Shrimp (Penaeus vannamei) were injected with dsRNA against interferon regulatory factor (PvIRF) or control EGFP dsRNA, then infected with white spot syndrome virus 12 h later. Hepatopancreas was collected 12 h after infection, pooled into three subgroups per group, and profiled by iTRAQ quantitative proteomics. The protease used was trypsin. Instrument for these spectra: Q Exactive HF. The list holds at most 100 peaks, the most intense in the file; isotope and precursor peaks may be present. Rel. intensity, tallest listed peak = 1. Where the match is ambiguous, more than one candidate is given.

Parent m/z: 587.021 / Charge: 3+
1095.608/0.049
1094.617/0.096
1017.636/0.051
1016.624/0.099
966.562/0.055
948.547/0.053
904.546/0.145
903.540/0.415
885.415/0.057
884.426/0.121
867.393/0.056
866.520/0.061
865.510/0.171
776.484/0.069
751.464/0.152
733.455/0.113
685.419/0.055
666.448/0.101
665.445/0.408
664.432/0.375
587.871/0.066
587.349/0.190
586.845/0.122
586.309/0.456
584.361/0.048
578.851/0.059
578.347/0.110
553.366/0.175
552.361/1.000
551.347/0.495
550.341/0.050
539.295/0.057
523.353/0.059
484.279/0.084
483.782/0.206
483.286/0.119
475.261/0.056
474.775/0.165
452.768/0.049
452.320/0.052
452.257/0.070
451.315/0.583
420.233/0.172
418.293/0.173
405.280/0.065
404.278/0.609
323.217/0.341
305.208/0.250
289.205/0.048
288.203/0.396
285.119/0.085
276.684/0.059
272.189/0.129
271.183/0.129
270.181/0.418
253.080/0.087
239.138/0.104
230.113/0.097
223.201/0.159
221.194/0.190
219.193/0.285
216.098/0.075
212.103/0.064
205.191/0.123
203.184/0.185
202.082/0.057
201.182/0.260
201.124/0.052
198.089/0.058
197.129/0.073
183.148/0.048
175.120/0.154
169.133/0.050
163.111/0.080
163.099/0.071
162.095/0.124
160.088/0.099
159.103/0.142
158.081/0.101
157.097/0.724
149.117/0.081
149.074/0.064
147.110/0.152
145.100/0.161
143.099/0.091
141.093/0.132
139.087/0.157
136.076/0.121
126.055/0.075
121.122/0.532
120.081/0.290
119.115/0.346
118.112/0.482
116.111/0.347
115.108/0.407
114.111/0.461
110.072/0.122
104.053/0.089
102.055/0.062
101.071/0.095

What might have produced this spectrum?
[+304.2054]-VFLSNTQITK[+304.2054]
How sure: near certain
Other contenders: nothing close

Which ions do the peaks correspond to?
immonium Q 101.071; tag reporter 114.111; tag reporter 115.108; tag reporter 116.111; tag reporter 118.112; tag reporter 119.115; tag reporter 121.122; y2^2 276.684; b1 404.278; b1+i 405.280; y1 451.315; y1+i 452.320; a2 523.353; b2 551.347; y2 552.361; y2+i 553.366; b3 664.432; y3 665.445; y3+i 666.448; b4-18 733.455; b4 751.464; y4-17 776.484; b5 865.510; b5+i 866.520; b6-18 948.547; b6 966.562; b7 1094.617